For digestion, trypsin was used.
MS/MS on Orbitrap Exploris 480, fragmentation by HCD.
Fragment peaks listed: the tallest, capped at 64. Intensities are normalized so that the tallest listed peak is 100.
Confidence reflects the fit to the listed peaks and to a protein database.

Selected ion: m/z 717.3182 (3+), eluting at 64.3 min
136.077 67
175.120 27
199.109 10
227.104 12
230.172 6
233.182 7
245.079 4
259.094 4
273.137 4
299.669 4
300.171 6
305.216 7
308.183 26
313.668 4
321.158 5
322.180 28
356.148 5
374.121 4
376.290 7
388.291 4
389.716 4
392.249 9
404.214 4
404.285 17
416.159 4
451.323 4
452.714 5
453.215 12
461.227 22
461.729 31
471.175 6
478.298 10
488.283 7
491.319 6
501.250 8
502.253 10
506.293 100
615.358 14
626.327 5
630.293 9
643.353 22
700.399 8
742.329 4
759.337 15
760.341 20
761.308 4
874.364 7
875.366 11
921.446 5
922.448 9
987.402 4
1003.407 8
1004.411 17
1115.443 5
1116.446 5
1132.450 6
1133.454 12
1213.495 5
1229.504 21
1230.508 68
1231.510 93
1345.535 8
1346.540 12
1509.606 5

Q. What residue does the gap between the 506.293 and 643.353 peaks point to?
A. Gap of 137.060 observed, consistent with residue mass 137.059 for histidine (H).

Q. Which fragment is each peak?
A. b2 at 506.293; immonium Y at 136.077; b3(2+) at 322.180; y1 at 175.120; b3 at 643.353; b5(2+) at 461.227; y9 at 1229.504; y5 at 759.337; a3 at 615.358; int. PE at 227.104; int. PE-CO at 199.109; a2 at 478.298; y4 at 630.293; b1 at 392.249; y3 at 501.250; y7 at 1003.407; tag ion at 305.216; b2-H2O at 488.283; y6 at 874.364; int. DPEE at 471.175; y8 at 1132.450; b3-NH3 at 626.327; b5 at 921.446; b5-NH3(2+) at 452.714; int. PEE at 356.148; y2-NH3 at 321.158; b3-NH3(2+) at 313.668; int. ED at 245.079; int. HYD at 416.159; int. EED at 374.121; int. EE at 259.094

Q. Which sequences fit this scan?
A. (+304.21)-SNHYDPEEDEEYYR
Confidence: very high, 99%
Other candidates: -

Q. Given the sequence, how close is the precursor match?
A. Error +6.1 ppm vs. calculated m/z 717.3138.

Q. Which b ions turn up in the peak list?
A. b1, b2, b3 and b5.

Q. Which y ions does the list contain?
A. y1, y3, y4, y5, y6, y7, y8 and y9.

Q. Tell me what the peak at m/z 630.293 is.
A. Peak at m/z 630.293, assigned y4: the last 4 residues (EYYR), charge 1+.